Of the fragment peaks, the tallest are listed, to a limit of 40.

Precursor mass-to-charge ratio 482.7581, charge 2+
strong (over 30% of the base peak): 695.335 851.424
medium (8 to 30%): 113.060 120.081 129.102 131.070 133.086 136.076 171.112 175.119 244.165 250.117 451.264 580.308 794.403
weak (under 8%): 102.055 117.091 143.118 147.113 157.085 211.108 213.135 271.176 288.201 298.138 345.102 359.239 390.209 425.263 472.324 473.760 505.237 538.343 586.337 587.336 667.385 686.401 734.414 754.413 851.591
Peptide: IGVDEYLR - 99%
Formula: C43H69N11O14
Calculated monoisotopic mass: 963.5025 Da
Precursor error: -0.9 ppm
Intensity explained: 60%
Bonds covered: 7 of 7
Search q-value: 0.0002
Order taken from the database: none
Peak annotations: 175.119 (y(1)), 288.201 (y(2)), 451.264 (y(3)), 580.308 (y(4)), 695.335 (y(5)), 794.403 (y(6)), 851.424 (y(7)), 171.112 (b(2)), 271.176 (y(2)-NH3), 143.118 (a(2)), 102.055 (immonium E), 136.076 (immonium Y)

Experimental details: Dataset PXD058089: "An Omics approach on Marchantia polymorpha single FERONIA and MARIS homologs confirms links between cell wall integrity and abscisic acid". Taxon: Marchantia polymorpha. Conditions of this sample: run type: fraction series; material: thallus with rhizoids; pooled conditions: Tak-1, Tak-2, Mpfer-1, Mpmri-1; extract: strong cation exchange fractionation; fraction: SCX fraction 6. The proteins had been digested by trypsin. Spectra from Q Exactive Plus, fragmentation method HCD.